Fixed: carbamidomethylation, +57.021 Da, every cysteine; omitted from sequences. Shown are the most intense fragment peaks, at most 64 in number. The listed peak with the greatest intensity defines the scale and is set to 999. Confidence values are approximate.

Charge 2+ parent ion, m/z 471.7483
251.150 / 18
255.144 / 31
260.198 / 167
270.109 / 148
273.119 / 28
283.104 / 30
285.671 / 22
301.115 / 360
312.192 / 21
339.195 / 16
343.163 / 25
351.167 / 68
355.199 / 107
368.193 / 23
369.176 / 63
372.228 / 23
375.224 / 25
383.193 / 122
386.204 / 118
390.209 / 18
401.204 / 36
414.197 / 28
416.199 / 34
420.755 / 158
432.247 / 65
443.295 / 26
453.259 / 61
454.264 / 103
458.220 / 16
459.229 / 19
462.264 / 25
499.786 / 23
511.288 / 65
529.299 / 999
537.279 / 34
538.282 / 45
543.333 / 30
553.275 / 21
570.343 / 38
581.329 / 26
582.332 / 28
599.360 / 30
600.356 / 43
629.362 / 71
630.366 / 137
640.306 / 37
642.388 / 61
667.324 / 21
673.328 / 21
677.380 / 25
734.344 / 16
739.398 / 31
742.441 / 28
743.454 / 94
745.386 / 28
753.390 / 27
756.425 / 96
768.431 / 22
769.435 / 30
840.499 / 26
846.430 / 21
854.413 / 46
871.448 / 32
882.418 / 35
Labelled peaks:
260.198,y2
375.224,y3
432.247,y4
529.299,y5
642.388,y6
756.425,y7
871.448,y8
301.115,b3
414.197,b4
511.288,y5-H2O
739.398,y7-NH3
283.104,b3-H2O
273.119,a3
386.204,a4
270.109,PGD internal
343.163,DNI internal
383.193,IPGD internal
Assignment: ADNIPGDLK
Estimated probability: 99%
Modified residues: none
Monoisotopic mass: 941.4818 Da
Mass error: +0.3 ppm
Cleavages seen: 7 of 8
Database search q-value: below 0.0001
Order not shown by the fragments: L8-K9

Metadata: Taxon: Myxococcus xanthus DK 1622. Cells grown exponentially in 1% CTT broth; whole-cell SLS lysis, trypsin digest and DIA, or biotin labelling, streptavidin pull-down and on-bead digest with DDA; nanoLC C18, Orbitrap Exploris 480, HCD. Enzyme: trypsin. MS/MS on Orbitrap Exploris 480, fragmentation by HCD.